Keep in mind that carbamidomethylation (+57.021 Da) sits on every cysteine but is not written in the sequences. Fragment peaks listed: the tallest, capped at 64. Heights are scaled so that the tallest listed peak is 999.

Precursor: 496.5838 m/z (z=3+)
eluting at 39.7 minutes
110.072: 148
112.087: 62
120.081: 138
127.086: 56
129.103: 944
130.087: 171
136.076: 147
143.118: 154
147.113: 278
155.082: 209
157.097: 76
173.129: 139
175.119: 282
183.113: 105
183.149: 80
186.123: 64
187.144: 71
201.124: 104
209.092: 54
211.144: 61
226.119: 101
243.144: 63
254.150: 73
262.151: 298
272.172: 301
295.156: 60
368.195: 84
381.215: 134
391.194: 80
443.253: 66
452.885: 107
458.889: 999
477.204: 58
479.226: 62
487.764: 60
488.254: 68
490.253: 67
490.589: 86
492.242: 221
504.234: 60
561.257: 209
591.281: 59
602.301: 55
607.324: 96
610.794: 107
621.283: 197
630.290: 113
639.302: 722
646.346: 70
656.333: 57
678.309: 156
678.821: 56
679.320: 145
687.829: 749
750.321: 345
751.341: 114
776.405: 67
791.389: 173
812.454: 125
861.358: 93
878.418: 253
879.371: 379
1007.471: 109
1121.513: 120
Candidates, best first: {"IPGVNKEEETESR": "99%"}
Mods: none; Calculated monoisotopic mass: 1486.7264 Da; Precursor error: +2.2 ppm; Bonds covered: 12 of 12; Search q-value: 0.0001; Precursor neutral mass: 1486.730 Da; Order taken from the database: none
Peak labels: {"112.087": "imm. R-NH3", "127.086": "int PG-CO", "129.103": "int GV-CO", "155.082": "int PG", "157.097": "int GV", "175.119": "y1+", "183.149": "a2+", "211.144": "b2+", "243.144": "int NK", "254.150": "int PGV", "262.151": "y2+", "368.195": "int PGVN", "391.194": "y3+", "458.889": "y12+++", "492.242": "y4+", "504.234": "y8++", "561.257": "y9++", "610.794": "y10++", "621.283": "y5+", "639.302": "y11++", "678.821": "y12-H2O++", "679.320": "y12-NH3++", "687.829": "y12++", "750.321": "y6+", "861.358": "y7-H2O+", "879.371": "y7+", "1007.471": "y8+", "1121.513": "y9+"}

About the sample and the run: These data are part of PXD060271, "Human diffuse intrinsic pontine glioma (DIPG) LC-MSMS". The sample under study is from Homo sapiens. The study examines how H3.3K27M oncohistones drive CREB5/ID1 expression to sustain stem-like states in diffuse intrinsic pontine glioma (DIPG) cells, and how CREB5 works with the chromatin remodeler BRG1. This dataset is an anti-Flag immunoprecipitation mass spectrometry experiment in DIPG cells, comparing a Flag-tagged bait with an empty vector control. Peptides were generated by digestion with trypsin. These are HCD spectra acquired on Q Exactive HF.